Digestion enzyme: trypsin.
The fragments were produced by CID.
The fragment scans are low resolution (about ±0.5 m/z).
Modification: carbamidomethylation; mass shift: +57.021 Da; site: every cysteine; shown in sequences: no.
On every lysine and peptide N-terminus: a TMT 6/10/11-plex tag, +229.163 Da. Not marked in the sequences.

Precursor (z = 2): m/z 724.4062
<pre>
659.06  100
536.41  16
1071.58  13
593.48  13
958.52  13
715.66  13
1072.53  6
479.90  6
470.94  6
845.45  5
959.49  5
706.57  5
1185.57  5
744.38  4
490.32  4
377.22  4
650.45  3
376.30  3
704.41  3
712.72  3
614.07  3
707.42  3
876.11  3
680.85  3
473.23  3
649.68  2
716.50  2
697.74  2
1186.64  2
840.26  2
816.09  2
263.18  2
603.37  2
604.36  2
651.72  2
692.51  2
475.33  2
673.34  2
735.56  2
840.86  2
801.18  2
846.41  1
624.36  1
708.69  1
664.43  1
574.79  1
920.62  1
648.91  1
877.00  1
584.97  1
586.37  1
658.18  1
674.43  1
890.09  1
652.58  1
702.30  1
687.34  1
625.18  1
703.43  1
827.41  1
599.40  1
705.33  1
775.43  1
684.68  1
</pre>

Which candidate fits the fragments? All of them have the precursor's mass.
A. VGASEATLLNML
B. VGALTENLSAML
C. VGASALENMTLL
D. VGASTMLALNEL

A
Matched b and y ions by option: 12 for A, 2 for B, 0 for C and 0 for D.

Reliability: 99%
Labelled peaks: y(3) 377.22; y(4) 490.32; y(6) 704.41; b(6) 744.38; b(7) 845.45; b(8) 958.52; b(9) 1071.58; b(10) 1185.57; y(4)-NH3 473.23; precursor-H2O²⁺ 715.66; y(6)+i 705.33; b(7)+i 846.41; b(8)+i 959.49; b(9)+i 1072.53; b(10)+i 1186.64